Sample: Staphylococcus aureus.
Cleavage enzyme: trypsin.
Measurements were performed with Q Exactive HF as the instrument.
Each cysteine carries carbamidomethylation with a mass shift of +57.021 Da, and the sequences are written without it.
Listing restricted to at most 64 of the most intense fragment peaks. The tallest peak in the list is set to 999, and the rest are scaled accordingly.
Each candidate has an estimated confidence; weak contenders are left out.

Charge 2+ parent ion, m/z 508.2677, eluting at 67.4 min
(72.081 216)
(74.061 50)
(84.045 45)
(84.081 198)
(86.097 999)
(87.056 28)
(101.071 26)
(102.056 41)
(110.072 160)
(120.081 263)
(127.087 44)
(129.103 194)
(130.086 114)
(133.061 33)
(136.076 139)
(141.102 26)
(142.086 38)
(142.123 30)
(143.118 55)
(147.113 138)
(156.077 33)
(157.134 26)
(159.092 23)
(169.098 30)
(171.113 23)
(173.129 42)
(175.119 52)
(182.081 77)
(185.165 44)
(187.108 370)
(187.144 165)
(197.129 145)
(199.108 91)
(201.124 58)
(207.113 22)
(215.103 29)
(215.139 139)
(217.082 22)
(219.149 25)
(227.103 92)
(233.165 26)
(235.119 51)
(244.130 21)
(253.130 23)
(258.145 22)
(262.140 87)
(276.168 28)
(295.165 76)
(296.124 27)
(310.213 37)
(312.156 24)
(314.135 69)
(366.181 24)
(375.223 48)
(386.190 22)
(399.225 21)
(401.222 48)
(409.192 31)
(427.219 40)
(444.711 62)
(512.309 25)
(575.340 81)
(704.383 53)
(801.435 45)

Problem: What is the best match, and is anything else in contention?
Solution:
1) DVPESLLDK [0.99]

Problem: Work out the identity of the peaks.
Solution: 72.081 -> imm V, 84.045 -> imm E-18, 84.081 -> imm K-17, 86.097 -> imm L/I, 102.056 -> imm E, 129.103 -> y1-18, 130.086 -> y1-17, 147.113 -> y1, 173.129 -> internal SL-28, 187.108 -> a2, 197.129 -> internal VP, 199.108 -> internal PE-28, 201.124 -> internal SL, 215.103 -> b2, 217.082 -> internal ES, 227.103 -> internal PE, 244.130 -> y2-18, 262.140 -> y2, 296.124 -> internal PES-18, 312.156 -> b3, 314.135 -> internal PES, 375.223 -> y3, 401.222 -> y7(2+), 427.219 -> internal PESL, 575.340 -> y5, 704.383 -> y6, 801.435 -> y7